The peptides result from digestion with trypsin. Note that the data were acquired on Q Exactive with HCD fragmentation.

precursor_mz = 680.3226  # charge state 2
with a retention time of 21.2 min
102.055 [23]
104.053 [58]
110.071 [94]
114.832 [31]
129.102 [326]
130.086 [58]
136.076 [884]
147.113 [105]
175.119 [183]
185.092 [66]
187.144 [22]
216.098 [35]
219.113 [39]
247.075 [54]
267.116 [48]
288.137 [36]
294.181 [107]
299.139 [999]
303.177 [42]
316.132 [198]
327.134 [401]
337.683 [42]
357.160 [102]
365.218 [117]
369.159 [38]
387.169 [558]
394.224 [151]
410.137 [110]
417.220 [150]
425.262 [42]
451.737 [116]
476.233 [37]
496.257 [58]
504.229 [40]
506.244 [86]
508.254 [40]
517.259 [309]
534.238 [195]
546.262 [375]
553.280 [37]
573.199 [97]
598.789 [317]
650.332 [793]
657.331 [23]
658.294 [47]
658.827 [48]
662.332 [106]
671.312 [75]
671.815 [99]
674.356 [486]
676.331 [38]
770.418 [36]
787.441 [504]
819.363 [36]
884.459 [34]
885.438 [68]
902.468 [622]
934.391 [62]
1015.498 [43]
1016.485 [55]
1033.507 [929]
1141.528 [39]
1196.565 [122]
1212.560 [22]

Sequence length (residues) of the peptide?
Its length is 10 residues.

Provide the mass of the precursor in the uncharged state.
The calculation (m/z − 1.00728) × 2 returns 1358.631 Da.

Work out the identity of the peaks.
175.119 y1+
303.177 y2+
417.220 y3+
546.262 y4+
674.356 y5+
337.683 y5++
787.441 y6+
394.224 y6++
902.468 y7+
451.737 y7++
1033.507 y8+
517.259 y8++
1196.565 y9+
598.789 y9++
327.134 b2+
573.199 b4+
657.331 y5-NH3+
770.418 y6-NH3+
884.459 y7-H2O+
885.438 y7-NH3+
1015.498 y8-H2O+
1016.485 y8-NH3+
508.254 y8-H2O++
299.139 a2+
671.312 p-H2O++
247.075 int. MD
410.137 int. YMD
102.055 E immonium
104.053 M immonium
136.076 Y immonium
671.815 p-H2O++ M+1

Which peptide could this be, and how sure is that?
YYMDLKENQR - 99%